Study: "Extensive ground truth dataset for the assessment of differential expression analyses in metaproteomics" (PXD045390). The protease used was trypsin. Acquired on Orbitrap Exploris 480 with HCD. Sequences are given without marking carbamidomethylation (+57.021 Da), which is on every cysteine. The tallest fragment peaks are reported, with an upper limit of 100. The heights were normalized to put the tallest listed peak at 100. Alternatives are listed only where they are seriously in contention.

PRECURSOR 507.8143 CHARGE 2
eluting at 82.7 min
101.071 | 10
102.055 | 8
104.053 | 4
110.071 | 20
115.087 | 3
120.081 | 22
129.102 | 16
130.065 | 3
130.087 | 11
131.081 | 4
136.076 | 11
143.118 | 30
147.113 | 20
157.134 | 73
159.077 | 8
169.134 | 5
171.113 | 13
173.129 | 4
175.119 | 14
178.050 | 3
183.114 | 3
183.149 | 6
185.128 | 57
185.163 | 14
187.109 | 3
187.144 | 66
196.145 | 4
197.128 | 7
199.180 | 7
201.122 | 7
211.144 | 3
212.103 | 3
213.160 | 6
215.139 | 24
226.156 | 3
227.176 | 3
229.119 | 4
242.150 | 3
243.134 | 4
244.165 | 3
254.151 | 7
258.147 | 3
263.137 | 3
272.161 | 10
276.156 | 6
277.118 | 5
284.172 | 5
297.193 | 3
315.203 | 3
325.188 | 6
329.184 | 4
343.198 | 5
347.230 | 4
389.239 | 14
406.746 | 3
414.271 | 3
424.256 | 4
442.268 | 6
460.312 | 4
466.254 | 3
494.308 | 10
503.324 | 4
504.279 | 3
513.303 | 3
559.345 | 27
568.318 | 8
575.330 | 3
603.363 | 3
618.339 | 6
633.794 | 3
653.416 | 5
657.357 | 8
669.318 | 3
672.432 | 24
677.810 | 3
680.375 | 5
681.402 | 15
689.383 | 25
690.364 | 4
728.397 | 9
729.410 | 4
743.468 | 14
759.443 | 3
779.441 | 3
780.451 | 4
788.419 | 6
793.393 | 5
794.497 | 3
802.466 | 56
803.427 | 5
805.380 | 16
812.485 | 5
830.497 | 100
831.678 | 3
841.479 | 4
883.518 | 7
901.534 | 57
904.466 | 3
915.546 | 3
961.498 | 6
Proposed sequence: IASALGILEK - near certain, 99%
Modifications: none
Calculated mass: 1013.6121 Da
Matched intensity: 52%
Cleavages seen: 9 of 9
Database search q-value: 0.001
Protein: Transccriptional regulator (exsI, Q1M802)
Residues whose order the peaks leave open: none
Annotation: y(8) at 830.497, a(2) at 157.134, y(9) at 901.534, b(2) at 185.128, internal LG-28 at 143.118, y(5) at 559.345, y(6) at 672.432, y(1) at 147.113, y(1)-18 at 129.102, y(7) at 743.468, y(3) at 389.239, internal LG at 171.113, y(1)-17 at 130.087, b(3) at 272.161, internal AS at 159.077, immonium E at 102.055, y(9)-18 at 883.518, internal IL-28 at 199.180, b(3)-18 at 254.151, y(2) at 276.156, b(4)-18 at 325.188, y(9)-18^2 at 442.268, b(4) at 343.198, y(8)-18 at 812.485, internal SALG at 329.184, internal LE at 243.134, internal AS-28 at 131.081, y(2)-18 at 258.147, internal ALG at 242.150, b(6) at 513.303, y(8)-18^2 at 406.746, a(3) at 244.165, a(4) at 315.203, internal IL at 227.176
Likely co-fragmented peptide: TLINDLSIK (2+, m/z 508.80): b(2) at 215.139, y(3) at 347.230, y(4) at 460.312, y(6) at 689.383, y(7) at 802.466, y(8) at 915.546